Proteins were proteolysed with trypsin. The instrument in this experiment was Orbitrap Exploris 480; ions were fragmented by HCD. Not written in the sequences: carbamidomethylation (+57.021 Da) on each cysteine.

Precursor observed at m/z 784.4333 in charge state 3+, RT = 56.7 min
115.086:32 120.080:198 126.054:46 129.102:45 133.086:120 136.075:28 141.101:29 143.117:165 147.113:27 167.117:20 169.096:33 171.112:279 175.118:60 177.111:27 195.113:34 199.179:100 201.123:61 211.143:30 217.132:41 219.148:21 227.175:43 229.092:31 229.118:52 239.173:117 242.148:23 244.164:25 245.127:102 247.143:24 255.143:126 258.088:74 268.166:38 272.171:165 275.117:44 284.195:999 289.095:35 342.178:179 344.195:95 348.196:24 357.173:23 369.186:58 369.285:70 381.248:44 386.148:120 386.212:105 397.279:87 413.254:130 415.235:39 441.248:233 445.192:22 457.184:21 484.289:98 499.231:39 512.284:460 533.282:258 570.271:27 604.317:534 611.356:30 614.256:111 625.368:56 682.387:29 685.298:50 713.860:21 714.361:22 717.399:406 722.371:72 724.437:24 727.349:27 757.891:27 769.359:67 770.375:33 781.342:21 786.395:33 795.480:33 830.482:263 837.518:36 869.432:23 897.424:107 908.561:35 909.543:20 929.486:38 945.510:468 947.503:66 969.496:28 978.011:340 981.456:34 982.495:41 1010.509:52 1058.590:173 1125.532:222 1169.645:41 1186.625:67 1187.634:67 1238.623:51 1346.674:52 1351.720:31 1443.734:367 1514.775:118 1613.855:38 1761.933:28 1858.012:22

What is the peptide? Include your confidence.
GIIIPPFVAPCQIDILAFNPR (99%)

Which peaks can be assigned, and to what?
{"b3": 284.195, "y5": 604.317, "y8": 945.510, "internal-PPFVA": 512.284, "y6": 717.399, "y12": 1443.734, "y17 2+": 978.011, "b2": 171.112, "y7": 830.482, "y4": 533.282, "internal-PPFV": 441.248, "immonium F": 120.080, "internal-PPF": 342.178, "y9": 1058.590, "a2": 143.117, "y2": 272.171, "y2-NH3": 255.143, "internal-PCQ": 386.148, "y13": 1514.775, "internal-PCQID": 614.256, "y3": 386.212, "internal-PF": 245.127, "internal-II-CO": 199.179, "internal-PFV": 344.195, "b4": 397.279, "internal-PC": 258.088, "y12 2+": 722.371, "a4": 369.285, "internal-ID-CO": 201.123, "y1": 175.118, "y3-NH3": 369.186, "y11": 1346.674, "internal-ID": 229.118, "internal-II": 227.175, "internal-PF-CO": 217.132, "internal-PCQI": 499.231, "internal-PFVA": 415.235, "internal-VAP": 268.166, "y16 2+": 929.486, "b8": 837.518, "internal-CQ": 289.095, "b9": 908.561, "internal-PP": 195.113, "internal-AP": 169.096, "internal-IP": 211.143, "internal-AP-CO": 141.101, "y17-NH3 2+": 969.496, "y13 2+": 757.891, "internal-FV": 247.143, "internal-QID": 357.173, "internal-QI": 242.148, "y12-NH3 2+ iso1": 714.361, "internal-FV-CO": 219.148, "y12-NH3 2+": 713.860, "internal-APCQ": 457.184, "internal-PP-CO": 167.117}

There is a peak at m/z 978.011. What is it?
For m/z 978.011, the assignment is y17 2+: the last 17 residues (PPFVAPCQIDILAFNPR), charge 2+.

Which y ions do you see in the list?
y1, y2, y3, y4, y5, y6, y7, y8, y9, y11, y12, y13, y16 and y17.

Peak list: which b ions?
b2, b3, b4, b8 and b9.

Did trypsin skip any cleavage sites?
Missed sites: 0.